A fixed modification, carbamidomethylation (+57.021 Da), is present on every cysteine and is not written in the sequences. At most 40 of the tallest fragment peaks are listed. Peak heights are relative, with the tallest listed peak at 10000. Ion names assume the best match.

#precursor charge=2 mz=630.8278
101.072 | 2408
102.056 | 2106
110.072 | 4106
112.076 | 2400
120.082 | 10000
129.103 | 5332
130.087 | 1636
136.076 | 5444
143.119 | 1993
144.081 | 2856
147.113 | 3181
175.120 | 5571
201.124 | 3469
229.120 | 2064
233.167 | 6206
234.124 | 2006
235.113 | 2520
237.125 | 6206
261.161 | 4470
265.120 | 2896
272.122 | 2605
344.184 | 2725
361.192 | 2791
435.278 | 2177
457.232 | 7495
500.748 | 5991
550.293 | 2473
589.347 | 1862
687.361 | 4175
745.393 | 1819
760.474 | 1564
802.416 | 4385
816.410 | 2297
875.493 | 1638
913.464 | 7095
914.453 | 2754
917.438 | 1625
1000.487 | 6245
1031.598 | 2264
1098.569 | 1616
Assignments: 175.120 y1 +R, 435.278 y3 +IF, 550.293 y4 +D, 687.361 y5 +H, 344.184 y5++, 816.410 y6 +E, 913.464 y7 +P, 457.232 y7++, 1000.487 y8 +S, 500.748 y8++, 261.161 b2 +IF, 233.167 a2, 201.124 internal DI-CO, 229.120 internal DI, 102.056 E immonium, 110.072 H immonium, 120.082 F immonium
Candidate: IFSPEHDIFR, confident
Precursor error: +8.9 ppm
Cleavages seen: 7 of 9
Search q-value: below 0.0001
Source protein: Long-chain specific acyl-CoA dehydrogenase, mitochondrial (ACADL, P28330)
Position in protein: 52-61
Species: Homo sapiens

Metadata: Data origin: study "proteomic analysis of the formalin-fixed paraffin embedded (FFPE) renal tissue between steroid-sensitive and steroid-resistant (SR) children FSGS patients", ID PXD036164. Sample from Homo sapiens. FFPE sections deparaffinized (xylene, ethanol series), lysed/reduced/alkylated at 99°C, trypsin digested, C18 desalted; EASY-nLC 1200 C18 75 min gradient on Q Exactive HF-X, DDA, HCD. The sample: material: kidney biopsy, formalin-fixed paraffin-embedded; clinical group: focal segmental glomerulosclerosis (children). Proteins were digested with trypsin. Fragmentation mode: HCD.